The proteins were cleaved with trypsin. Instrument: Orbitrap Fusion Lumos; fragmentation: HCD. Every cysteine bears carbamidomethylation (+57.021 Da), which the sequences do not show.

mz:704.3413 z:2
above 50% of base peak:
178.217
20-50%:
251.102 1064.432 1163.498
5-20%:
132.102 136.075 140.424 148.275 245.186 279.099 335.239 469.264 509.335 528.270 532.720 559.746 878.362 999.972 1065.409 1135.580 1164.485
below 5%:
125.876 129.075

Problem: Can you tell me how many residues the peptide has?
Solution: Number of residues: 11.

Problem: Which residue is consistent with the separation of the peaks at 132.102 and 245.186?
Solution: A residue mass of 113.084, that of leucine or isoleucine (L/I), matches the observed gap of 113.084.

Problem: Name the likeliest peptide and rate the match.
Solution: {"DYQDNK(+114.04)ADVIL": "very high"}

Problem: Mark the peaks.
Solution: 132.10 is y1, 245.19 is y2, 279.10 is b2, 878.36 is b6, 1064.43 is b8, 532.72 is b8²⁺, 1163.50 is b9, 251.10 is a2, 136.08 is Imm-Y